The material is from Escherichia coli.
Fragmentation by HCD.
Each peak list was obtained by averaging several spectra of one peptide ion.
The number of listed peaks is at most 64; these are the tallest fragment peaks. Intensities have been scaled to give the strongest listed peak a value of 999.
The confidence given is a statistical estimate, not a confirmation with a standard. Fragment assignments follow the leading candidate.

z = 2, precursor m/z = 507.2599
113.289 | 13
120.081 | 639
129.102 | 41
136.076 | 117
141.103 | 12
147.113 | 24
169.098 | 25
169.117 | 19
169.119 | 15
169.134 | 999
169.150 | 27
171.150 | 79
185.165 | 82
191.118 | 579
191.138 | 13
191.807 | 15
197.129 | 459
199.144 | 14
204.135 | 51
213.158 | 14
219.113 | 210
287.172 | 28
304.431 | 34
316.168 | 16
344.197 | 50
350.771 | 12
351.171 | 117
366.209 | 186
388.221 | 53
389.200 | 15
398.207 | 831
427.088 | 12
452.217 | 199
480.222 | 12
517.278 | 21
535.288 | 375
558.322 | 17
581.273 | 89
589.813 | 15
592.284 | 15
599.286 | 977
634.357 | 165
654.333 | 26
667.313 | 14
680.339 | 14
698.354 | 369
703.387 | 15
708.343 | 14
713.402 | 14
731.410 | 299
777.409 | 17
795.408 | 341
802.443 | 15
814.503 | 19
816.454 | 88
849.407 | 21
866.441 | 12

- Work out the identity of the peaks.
  120.081 (F immonium); 129.102 (y1-H2O); 141.103 (int. AP-CO); 147.113 (y1); 169.098 (int. AP); 169.134 (int. PV-CO); 191.118 (a2); 197.129 (int. PV); 204.135 (y2); 219.113 (b2); 287.172 (y3-CH4SO); 316.168 (b3); 344.197 (int. PVF); 351.171 (y3); 366.209 (y7-CH4SO^2+); 388.221 (y4-CH4SO); 389.200 (y7-H2O^2+); 398.207 (y7^2+); 452.217 (y4); 535.288 (y5-CH4SO); 581.273 (y5-H2O); 592.284 (int. PVFTM(ox)); 599.286 (y5); 634.357 (y6-CH4SO); 680.339 (y6-H2O); 698.354 (y6); 731.410 (y7-CH4SO); 795.408 (y7); 802.443 (y8-CH4SO); 866.441 (y8)

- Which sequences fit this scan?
  FAPVFTM(ox)GK
Confidence: 0.99